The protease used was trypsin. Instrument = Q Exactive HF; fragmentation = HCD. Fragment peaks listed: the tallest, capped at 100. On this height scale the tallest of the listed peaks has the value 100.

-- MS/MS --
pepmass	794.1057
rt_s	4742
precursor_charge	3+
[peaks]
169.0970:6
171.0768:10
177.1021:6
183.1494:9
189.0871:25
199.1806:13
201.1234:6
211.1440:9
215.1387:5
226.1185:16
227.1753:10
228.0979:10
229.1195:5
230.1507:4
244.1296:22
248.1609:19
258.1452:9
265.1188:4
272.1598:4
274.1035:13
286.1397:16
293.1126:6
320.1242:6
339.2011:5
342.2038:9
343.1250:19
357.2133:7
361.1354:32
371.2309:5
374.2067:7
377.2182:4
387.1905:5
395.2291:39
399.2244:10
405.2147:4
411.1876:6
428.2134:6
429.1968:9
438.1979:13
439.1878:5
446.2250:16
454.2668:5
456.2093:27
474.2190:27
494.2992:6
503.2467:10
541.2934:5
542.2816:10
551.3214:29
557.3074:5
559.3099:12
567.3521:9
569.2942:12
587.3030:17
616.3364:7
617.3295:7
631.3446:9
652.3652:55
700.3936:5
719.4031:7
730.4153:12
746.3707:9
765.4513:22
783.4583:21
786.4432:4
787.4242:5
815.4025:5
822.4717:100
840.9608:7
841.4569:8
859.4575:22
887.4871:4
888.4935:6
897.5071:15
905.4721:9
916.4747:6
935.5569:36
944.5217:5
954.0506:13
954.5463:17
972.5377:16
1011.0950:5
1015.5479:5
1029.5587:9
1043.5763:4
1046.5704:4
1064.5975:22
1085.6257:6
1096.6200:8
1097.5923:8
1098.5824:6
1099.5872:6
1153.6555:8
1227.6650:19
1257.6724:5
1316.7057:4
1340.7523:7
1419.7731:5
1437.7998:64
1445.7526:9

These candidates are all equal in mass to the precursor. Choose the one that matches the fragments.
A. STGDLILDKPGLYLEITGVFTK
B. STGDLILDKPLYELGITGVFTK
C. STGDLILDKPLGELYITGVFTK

Option B: STGDLILDKPLYELGITGVFTK. Matched b and y fragment ions: 21 for A, 26 for B and 22 for C.

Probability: 99%
Fragment matches:
822.47  y8
1437.80  y13
652.37  y6
395.23  y3
935.56  y9
361.14  b4
551.32  y5
456.21  b5-H2O
474.22  b5
189.09  b2
244.13  internal DK
765.45  y7
1064.60  y10
783.46  y14++
343.13  b4-H2O
1227.67  y11
248.16  y2
954.55  y17++ isotope
587.30  b6
286.14  internal GDL
446.23  a5
897.51  y16++
274.10  internal TGD
954.05  y17++
199.18  internal LI-CO
559.31  a6
569.29  b6-H2O
171.08  b2-H2O
503.25  internal PLYE
227.18  internal LI
399.22  internal GDLI
228.10  b3-H2O
258.15  internal TGV
1445.75  b13
183.15  internal PL-CO
342.20  internal DLI
211.14  internal PL
1153.66  b11
1096.62  y20++
841.46  y15++ isotope
616.34  internal PLYEL
1340.75  y12
840.96  y15++
719.40  y13++
374.21  internal PLY
357.21  internal LDK
293.11  internal YE
201.12  internal DL-CO
494.30  y4
888.49  y16-H2O++
371.23  internal ITGV
387.19  internal TGDL
215.14  internal IT
1419.77  y13-H2O
229.12  internal DL
700.39  b7
454.27  internal LDKP
405.21  internal TGVF
272.16  internal GIT
230.15  y2-H2O
265.12  internal YE-CO
377.22  y3-H2O
1316.71  b12